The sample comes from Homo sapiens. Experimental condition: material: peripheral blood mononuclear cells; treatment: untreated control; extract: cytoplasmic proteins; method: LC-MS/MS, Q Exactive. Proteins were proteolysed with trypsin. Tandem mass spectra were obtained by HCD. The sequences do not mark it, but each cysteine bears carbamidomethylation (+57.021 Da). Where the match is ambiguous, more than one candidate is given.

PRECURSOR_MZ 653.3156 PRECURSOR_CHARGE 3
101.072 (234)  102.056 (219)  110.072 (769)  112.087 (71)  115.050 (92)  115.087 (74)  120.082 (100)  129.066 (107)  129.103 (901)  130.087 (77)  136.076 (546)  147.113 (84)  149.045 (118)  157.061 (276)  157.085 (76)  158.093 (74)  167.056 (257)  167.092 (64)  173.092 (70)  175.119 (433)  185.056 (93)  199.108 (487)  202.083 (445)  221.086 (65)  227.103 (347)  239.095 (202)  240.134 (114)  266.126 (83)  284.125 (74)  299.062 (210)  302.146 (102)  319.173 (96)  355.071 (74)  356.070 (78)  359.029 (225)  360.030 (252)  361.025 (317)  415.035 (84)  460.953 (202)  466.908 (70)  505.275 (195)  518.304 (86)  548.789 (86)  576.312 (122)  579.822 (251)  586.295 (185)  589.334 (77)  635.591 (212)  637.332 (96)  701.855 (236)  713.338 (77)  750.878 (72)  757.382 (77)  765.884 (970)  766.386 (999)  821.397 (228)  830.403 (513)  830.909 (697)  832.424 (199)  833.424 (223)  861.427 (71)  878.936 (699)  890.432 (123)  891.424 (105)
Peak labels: y1 +R = 175.119 | y3 +GS = 319.173 | y5 +SV = 505.275 | y6 +A = 576.312 | y9 +GAQ = 832.424 | y12^2+ +RAV = 579.822 | y13^2+ +D = 637.332 | y14^2+ +E = 701.855 | y16^2+ +GA = 765.884 | y17^2+ +E = 830.403 | y18^2+ +P = 878.936 | y18^3+ = 586.295 | b2 +SN = 202.083 | y1-17 = 158.093 | y3-17 = 302.146 | y8-18 = 757.382 | y17-18^2+ = 821.397 | b2-17 = 185.056 | int. PEG = 284.125 | immonium Q = 101.072 | immonium E = 102.056 | immonium R-17 = 112.087 | y16^2+ isotope = 766.386 | y17^2+ isotope = 830.909
Top hit: SNPEGAEDRAVGAQASVGSR, 0.99
PTMs: none
Calculated mass: 1956.9249 Da
Protein: BRISC and BRCA1-A complex member 1 (BABAM1, Q9NWV8)
Residues: 29-48
Measured neutral mass: 1956.925 Da
Order taken from the database: S1-N2, G5-A6, R9-V11, G12-Q14, S16-V17, G18-S19